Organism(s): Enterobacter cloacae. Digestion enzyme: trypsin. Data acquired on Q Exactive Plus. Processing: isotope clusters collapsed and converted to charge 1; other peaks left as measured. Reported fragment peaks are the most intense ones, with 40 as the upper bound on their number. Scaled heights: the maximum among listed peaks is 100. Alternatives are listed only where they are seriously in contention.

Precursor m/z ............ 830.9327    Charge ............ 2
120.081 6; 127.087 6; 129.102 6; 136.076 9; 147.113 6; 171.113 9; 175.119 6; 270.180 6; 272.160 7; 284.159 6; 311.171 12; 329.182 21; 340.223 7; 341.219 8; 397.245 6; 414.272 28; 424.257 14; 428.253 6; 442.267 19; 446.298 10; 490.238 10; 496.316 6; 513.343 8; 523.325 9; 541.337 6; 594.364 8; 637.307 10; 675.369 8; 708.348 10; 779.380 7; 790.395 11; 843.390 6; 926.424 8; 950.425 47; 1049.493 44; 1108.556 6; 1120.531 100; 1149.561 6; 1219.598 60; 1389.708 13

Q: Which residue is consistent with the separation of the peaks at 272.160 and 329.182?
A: Subtraction gives 57.022, which matches the residue mass of glycine (G) (57.021).

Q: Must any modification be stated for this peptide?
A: Yes, the peptide has carbamidomethylation on C9.

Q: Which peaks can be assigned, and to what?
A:
- y1 +K, 147.113
- y4 +SLV, 446.298
- y6 +ND, 675.369
- y7 +D, 790.395
- y8 +C(cam), 950.425
- y9 +V, 1049.493
- y10 +A, 1120.531
- y11 +V, 1219.598
- y13 +GL, 1389.708
- b3 +TGL, 272.160
- b4 +G, 329.182
- b5 +L, 442.267
- b6 +V, 541.337
- y1-H2O, 129.102
- b4-H2O, 311.171
- b5-H2O, 424.257
- b6-H2O, 523.325
- b7-H2O, 594.364
- a5, 414.272
- a6, 513.343
- internal-GL, 171.113
- internal-GLV, 270.180
- internal-GLGL, 341.219

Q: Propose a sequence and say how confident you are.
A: {"TGLGLVAVC(cam)DNDSLVK": "secure, 99%"}

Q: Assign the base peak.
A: The signal at m/z 1120.531 is annotated y10: the last 10 residues (AVCDNDSLVK), charge 1+.

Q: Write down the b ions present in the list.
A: b3, b4, b5 and b6.

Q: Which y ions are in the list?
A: y1, y4, y6, y7, y8, y9, y10, y11 and y13.

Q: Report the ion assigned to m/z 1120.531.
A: m/z 1120.531 = y10; the last 10 residues (AVCDNDSLVK), charge 1+.